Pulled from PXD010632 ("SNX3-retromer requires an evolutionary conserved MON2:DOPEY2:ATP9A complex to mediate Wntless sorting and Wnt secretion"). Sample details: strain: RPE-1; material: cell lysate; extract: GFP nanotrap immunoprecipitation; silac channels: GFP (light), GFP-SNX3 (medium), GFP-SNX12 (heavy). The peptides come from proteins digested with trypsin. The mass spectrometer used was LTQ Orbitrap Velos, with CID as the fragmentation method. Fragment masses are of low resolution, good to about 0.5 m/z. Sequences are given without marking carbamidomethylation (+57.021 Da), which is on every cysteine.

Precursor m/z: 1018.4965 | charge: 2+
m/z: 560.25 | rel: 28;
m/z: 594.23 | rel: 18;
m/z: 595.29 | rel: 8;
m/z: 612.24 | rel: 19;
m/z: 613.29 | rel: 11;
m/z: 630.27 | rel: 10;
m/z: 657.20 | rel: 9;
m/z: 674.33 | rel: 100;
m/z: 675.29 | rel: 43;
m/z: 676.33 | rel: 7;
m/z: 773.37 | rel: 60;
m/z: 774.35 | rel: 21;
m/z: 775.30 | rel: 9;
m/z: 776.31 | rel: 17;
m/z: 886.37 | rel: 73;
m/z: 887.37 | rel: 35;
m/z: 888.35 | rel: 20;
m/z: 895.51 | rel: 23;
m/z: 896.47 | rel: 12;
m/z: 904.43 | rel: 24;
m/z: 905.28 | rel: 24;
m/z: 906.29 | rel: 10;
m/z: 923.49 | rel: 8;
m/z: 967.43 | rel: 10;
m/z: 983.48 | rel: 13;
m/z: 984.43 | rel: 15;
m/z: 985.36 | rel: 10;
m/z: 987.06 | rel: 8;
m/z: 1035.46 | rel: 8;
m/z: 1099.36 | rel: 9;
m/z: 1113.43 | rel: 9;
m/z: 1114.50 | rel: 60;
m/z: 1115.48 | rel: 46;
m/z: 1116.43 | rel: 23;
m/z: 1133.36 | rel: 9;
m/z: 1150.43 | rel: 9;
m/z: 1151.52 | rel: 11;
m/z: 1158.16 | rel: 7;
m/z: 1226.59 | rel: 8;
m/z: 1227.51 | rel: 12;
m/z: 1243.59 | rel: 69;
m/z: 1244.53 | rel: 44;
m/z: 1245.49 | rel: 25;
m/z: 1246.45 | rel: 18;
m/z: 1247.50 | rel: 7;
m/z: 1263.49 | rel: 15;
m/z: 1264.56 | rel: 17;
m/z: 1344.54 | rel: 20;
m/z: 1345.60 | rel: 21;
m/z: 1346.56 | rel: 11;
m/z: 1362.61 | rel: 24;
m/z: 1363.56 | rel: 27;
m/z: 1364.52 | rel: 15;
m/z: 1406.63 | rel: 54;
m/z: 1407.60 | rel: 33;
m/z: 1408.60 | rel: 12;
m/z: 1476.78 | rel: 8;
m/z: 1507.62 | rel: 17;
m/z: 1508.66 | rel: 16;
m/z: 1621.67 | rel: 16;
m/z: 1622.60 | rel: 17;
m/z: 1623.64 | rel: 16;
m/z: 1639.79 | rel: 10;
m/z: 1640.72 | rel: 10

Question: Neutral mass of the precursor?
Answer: That works out to 2034.978 Da: (m/z − 1.00728) × 2.

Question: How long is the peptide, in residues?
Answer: Number of residues: 16.

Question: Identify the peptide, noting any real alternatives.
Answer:
- EVWNTYELDLVNYQNK[Label:13C(6)15N(2)] (confident)

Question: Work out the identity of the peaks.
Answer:
m/z 560.25: y4
m/z 674.33: y5
m/z 773.37: y6
m/z 886.37: y7
m/z 1114.50: y9
m/z 1243.59: y10
m/z 1406.63: y11
m/z 1507.62: y12
m/z 630.27: b5
m/z 1035.46: b8
m/z 1150.43: b9
m/z 1263.49: b10
m/z 1362.61: b11
m/z 1476.78: b12
m/z 1639.79: b13
m/z 983.48: y8-H2O
m/z 984.43: y8-NH3
m/z 1226.59: y10-NH3
m/z 612.24: b5-H2O
m/z 776.31: b6-NH3
m/z 905.28: b7-NH3
m/z 1133.36: b9-NH3
m/z 1344.54: b11-H2O
m/z 1345.60: b11-NH3
m/z 904.43: b7-H2O or y14++
m/z 1621.67: y13 or b13-H2O
m/z 675.29: y5 13C
m/z 774.35: y6 13C
m/z 887.37: y7 13C
m/z 906.29: b7-NH3 13C
m/z 985.36: y8-NH3 13C
m/z 1115.48: y9 13C
m/z 1244.53: y10 13C
m/z 1346.56: b11-NH3 13C
m/z 1407.60: y11 13C
m/z 1508.66: y12 13C
m/z 1640.72: b13 13C